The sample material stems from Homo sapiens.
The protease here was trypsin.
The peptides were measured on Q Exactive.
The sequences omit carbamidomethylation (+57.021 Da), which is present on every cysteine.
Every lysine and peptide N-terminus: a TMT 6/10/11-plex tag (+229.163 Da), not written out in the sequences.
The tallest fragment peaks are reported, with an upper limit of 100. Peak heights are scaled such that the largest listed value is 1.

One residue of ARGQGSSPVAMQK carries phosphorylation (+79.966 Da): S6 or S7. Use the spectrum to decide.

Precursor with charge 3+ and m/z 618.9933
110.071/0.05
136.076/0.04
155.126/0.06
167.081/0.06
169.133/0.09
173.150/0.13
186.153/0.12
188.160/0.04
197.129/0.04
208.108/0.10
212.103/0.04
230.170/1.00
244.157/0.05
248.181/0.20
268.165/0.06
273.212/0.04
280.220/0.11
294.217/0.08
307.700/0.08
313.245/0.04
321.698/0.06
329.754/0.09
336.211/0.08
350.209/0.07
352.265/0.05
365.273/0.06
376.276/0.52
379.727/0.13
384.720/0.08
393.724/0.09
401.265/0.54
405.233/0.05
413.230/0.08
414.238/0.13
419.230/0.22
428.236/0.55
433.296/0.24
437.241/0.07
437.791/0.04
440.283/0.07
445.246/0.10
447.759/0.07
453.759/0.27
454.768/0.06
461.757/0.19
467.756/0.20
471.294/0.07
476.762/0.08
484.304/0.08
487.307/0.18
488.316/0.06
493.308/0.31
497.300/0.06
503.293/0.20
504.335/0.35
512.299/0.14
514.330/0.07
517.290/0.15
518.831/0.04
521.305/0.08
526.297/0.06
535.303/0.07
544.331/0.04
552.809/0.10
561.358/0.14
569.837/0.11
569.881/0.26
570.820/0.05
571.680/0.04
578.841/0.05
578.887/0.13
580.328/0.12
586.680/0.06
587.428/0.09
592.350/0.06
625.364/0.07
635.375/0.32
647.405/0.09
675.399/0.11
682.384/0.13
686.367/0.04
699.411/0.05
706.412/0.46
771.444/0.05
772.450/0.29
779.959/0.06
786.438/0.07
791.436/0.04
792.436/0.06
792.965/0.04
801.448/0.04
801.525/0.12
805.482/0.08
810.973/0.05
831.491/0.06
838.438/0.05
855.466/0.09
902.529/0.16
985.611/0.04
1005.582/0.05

The modification resides on S7; written in full, ARGQGSS(ph)PVAMQK. The fragment evidence, b6++ at 393.724 and b6 at 786.438, agrees with S7 but not with S6.

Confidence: fairly high
Fragment annotation:
376.28,y1
504.34,y2
635.38,y3
706.41,y4
805.48,y5
902.53,y6
514.33,b3
321.70,b4++
699.41,b5
350.21,b5++
786.44,b6
393.72,b6++
487.31,y2-NH3
244.16,y2-NH3++
440.28,b2-NH3
497.30,b3-NH3
625.36,b4-NH3
682.38,b5-NH3
384.72,b6-H2O++
855.47,b7-H3PO4
428.24,b7-H3PO4++
476.76,b8-H3PO4++
526.30,b9-H3PO4++
273.21,a1
268.17,internal-PVA
230.17,intact tag